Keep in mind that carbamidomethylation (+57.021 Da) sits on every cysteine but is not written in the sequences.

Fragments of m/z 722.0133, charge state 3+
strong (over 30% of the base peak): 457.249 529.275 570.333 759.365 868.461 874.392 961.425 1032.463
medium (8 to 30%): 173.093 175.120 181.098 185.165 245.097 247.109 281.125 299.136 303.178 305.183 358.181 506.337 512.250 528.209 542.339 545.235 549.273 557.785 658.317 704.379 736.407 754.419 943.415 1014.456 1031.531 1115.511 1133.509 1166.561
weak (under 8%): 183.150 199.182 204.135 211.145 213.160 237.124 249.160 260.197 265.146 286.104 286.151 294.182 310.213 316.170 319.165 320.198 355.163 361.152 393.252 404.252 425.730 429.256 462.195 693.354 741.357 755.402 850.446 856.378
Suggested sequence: M(ox)PIVIPSNYTASDTEPEQR
Match confidence: 99%
Close rivals: none in contention
Modified residues: oxidation on M1 | Chemical formula: C92H146N24O34S | Precursor error: +1.2 ppm | Share of listed intensity explained: 82% | Cleavages seen: 15 of 18 | Order not shown by the fragments: M1-P2, P6-S7, P16-E17
Peak annotations: 173.09 (int. TA); 175.12 (y1); 181.10 (b2-CH4SO); 183.15 (int. PI-CO); 185.17 (int. IV-CO); 211.15 (int. PI); 213.16 (int. IV); 245.10 (b2); 281.13 (int. PSN-H2O); 286.15 (y2-NH3); 294.18 (b3-CH4SO); 299.14 (int. PSN); 303.18 (y2); 310.21 (int. PIV); 355.16 (int. PEQ); 358.18 (b3); 393.25 (b4-CH4SO); 429.26 (a4); 457.25 (b4); 506.34 (b5-CH4SO); 512.25 (y4-NH3); 529.28 (y4); 542.34 (a5); 570.33 (b5); 658.32 (y5); 736.41 (b7-H2O); 741.36 (y6-H2O); 754.42 (b7); 759.37 (y6); 850.45 (b8-H2O); 856.38 (y7-H2O); 868.46 (b8); 874.39 (y7); 943.42 (y8-H2O); 961.43 (y8); 1014.46 (y9-H2O); 1031.53 (b9); 1032.46 (y9); 1133.51 (y10)

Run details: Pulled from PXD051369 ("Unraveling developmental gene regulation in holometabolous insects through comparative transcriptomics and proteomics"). The sample comes from Bombyx mori. Conditions of this sample: material: whole animal; time: pupa, day 3 post-pupation; stage: pupa. For digestion, trypsin was used. The mass spectrometer used was Orbitrap Exploris 480, with HCD as the fragmentation method.